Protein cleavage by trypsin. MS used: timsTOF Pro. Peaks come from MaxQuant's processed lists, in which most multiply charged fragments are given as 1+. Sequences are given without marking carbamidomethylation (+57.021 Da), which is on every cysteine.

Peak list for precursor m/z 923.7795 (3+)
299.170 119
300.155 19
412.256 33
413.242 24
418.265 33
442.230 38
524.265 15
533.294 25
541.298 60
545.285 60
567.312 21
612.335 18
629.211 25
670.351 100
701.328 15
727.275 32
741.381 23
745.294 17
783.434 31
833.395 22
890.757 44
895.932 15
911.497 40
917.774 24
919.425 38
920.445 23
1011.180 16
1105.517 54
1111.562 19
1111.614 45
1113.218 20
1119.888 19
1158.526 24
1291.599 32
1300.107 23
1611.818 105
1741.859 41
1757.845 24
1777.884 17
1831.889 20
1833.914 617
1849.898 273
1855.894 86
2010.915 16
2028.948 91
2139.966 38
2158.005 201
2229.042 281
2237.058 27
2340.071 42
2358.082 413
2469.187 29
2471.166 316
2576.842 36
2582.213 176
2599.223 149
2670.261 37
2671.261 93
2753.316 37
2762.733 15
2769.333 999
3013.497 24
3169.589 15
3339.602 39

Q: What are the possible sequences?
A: VAQLEAQ(deam)CQEPCKDTVQIHDITGK, probability 0.98

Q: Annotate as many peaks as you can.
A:
418.27 y4
533.29 y5
670.35 y6
783.43 y7
911.50 y8
1111.61 y10
1611.82 y14
2028.95 y17
2158.01 y18
2229.04 y19
2358.08 y20
2471.17 y21
2599.22 y22
1300.11 y22++
2670.26 y23
890.76 y23+++
299.17 b3
412.26 b4
541.30 b5
612.34 b6
741.38 b7
1158.53 b10
2237.06 b19
2010.92 y17-H2O
2139.97 y18-H2O
2340.07 y20-H2O
2582.21 y22-NH3
1291.60 y22-NH3++
524.27 b5-NH3
917.77 p-H2O+++
2769.33 p
442.23 internal AQLE
701.33 internal PCKDTV
2671.26 y23 isotope